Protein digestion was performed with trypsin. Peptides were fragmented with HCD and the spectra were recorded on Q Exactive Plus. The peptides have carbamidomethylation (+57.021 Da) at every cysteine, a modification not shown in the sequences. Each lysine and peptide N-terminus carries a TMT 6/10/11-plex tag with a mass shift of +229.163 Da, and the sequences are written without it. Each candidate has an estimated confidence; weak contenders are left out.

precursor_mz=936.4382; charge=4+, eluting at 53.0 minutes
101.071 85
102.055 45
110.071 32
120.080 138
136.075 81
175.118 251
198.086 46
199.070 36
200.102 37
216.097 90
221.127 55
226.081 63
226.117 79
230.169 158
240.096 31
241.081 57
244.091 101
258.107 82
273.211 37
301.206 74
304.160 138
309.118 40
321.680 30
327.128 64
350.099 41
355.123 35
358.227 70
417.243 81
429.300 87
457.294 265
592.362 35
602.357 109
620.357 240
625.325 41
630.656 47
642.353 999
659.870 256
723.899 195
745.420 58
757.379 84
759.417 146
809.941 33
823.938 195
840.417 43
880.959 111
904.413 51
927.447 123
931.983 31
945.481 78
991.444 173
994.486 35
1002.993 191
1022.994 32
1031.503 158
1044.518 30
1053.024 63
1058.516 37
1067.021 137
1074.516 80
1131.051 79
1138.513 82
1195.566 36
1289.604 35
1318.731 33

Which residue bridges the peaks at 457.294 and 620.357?
The gap amounts to 163.063; the matching residue is tyrosine (Y) at residue mass 163.063.

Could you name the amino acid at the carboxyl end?
Arginine, i.e. R.

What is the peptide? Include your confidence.
AGVYPEKDQAENEDGAQENTFSM[Oxidation]DPQLER
Probability correct: 99%

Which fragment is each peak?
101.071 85 Imm-Q
102.055 45 Imm-E
110.071 32 n/a
120.080 138 Imm-F
136.075 81 Imm-Y
175.118 251 y1
198.086 46 int NT-H2O
199.070 36 n/a
200.102 37 int QA
216.097 90 int NT
221.127 55 n/a
226.081 63 n/a
226.117 79 int PQ
230.169 158 whole tag
240.096 31 int QE-H2O
241.081 57 n/a
244.091 101 int DQ
258.107 82 int QE
273.211 37 a1
301.206 74 b1
304.160 138 y2
309.118 40 n/a
321.680 30 y5++
327.128 64 n/a
350.099 41 int SM[Oxidation]D
355.123 35 n/a
358.227 70 b2
417.243 81 y3
429.300 87 a3
457.294 265 b3
592.362 35 a4
602.357 109 b7++
620.357 240 b4
625.325 41 y5-NH3
630.656 47 n/a
642.353 999 y5
659.870 256 b8++
723.899 195 b9++
745.420 58 n/a
757.379 84 y6
759.417 146 b10++
809.941 33 n/a
823.938 195 b11++
840.417 43 y7-CH4SO
880.959 111 b12++
904.413 51 y7
927.447 123 y8-CH4SO
931.983 31 n/a
945.481 78 b13++
991.444 173 y8
994.486 35 b14-NH3++
1002.993 191 b14++
1022.994 32 b15-NH3++
1031.503 158 b15++
1044.518 30 n/a
1053.024 63 n/a
1058.516 37 b16-NH3++
1067.021 137 b16++
1074.516 80 y9-CH4SO
1131.051 79 b17++
1138.513 82 y9
1195.566 36 b18++
1289.604 35 y11-CH4SO
1318.731 33 b8

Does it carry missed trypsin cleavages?
missed=1; after K7.

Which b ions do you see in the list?
b1, b2, b3, b4, b7, b8, b9, b10, b11, b12, b13, b14, b15, b16, b17 and b18.